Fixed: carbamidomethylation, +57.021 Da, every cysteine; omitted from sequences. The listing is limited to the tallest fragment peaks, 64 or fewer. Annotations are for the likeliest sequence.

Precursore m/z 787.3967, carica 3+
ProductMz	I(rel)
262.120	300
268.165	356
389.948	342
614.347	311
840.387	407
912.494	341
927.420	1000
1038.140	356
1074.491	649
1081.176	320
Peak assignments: 840.39 is y7, 927.42 is y8, 1074.49 is y9, 268.17 is b3, 912.49 is b10, 262.12 is int NF
Peptide: APVLGGNFGVFGGLFSTFDCAVK, 0.60

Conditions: organism=Verticillium dahliae JR2. Sample details: strain: JR2; material: mycelium; medium: potato dextrose medium; time: 72 h growth; extract: GFP-Trap affinity pull-down. Digestion: trypsin. Instrument = Q Exactive HF. Fragment peaks have been charge-reduced to 1+ wherever their charge could be determined.